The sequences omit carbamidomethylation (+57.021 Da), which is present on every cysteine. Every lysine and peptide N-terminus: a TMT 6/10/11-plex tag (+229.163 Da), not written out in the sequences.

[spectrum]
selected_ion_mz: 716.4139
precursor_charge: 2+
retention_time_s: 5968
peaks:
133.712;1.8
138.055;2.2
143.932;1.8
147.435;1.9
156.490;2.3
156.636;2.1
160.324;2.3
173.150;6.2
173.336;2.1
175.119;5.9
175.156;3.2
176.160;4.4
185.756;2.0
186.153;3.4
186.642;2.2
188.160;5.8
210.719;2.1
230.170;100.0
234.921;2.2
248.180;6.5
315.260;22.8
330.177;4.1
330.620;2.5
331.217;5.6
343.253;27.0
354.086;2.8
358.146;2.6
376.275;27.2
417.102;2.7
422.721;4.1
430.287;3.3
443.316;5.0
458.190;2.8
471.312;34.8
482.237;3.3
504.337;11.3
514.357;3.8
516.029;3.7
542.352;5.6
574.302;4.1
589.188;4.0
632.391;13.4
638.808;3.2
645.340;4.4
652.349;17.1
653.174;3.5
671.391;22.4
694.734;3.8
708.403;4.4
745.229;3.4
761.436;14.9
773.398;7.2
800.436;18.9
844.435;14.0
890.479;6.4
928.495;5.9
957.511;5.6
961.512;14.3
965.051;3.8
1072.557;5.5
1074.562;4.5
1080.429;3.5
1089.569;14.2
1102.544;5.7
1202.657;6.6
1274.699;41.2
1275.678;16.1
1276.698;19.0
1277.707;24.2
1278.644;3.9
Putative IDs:
* LQAEEQQK	firm, 99%
PTMs: only the fixed ones; Mass error: -0.2 ppm; Cleavages seen: 7 of 7; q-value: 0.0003; From protein: Vang-like protein 1 (VANGL1, Q8TAA9); Precursor neutral mass: 1430.813 Da; Stretches of unproven order: none
Fragment ions:
| m/z | ion |
|---|---|
| 230.17 | whole tag |
| 315.26 | a1 |
| 343.25 | b1 |
| 376.28 | y1 |
| 443.32 | a2 |
| 458.19 | int(QAEE) |
| 471.31 | b2 |
| 504.34 | y2 |
| 514.36 | a3 |
| 542.35 | b3 |
| 632.39 | y3 |
| 671.39 | b4 |
| 761.44 | y4 |
| 800.44 | b5 |
| 890.48 | y5 |
| 928.50 | b6 |
| 961.51 | y6 |
| 1072.56 | y7-NH3 |
| 1089.57 | y7 |

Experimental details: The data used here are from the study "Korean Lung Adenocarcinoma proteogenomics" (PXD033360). Sampled organism(s): Homo sapiens. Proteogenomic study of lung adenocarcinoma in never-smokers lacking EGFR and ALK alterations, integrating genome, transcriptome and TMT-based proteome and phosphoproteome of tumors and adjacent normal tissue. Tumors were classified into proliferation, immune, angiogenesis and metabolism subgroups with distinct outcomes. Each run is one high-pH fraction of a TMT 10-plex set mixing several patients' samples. Experimental condition: material: lung tissue; clinical group: never-smoker lung adenocarcinoma without EGFR or ALK alteration; extract: tryptic peptides, high-pH reversed-phase fraction, global proteome; fraction: 8. Protease used: trypsin. Spectra from Q Exactive, fragmentation method HCD.